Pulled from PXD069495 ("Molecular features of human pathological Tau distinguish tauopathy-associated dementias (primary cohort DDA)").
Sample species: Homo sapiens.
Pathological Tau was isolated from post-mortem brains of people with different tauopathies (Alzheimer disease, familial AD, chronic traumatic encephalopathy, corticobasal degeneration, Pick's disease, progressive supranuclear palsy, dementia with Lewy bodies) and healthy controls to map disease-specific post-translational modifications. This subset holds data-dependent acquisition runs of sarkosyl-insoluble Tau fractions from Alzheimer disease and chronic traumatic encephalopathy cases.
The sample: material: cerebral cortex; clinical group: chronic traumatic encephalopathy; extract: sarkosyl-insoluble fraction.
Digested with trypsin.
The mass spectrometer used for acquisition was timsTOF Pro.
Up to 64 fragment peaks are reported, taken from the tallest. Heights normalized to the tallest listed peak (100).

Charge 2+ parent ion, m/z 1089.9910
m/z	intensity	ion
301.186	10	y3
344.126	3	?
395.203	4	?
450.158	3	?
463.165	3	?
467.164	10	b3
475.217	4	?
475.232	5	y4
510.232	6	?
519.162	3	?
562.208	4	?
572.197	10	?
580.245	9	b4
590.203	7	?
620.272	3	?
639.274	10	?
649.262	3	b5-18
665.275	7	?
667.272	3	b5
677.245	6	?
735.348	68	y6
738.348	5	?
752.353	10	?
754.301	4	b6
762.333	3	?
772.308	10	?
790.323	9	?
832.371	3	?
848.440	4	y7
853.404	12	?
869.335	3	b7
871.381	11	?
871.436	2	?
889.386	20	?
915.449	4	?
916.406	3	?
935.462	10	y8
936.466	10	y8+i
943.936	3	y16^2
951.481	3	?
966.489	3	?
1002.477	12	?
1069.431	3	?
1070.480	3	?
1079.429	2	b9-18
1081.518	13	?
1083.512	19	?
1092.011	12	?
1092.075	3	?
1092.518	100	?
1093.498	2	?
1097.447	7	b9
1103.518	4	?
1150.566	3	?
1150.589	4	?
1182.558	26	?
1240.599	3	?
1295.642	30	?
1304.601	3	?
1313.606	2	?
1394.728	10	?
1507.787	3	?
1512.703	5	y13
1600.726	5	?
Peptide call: EYC[+71.0371]ISSDDLFSLPYC[+71.0371]PGK (prob. 0.99)
Mods: propionamide on C3 and propionamide on C15
Calculated mass: 2177.9649 Da
Matched intensity: 27%
Bonds covered: 12 of 17
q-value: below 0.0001
Protein match: Thioredoxin reductase 1, cytoplasmic (TXNRD1, Q16881)
Stretches of unproven order: E1-Y2, D8-L9, P13-Y14, P16-K18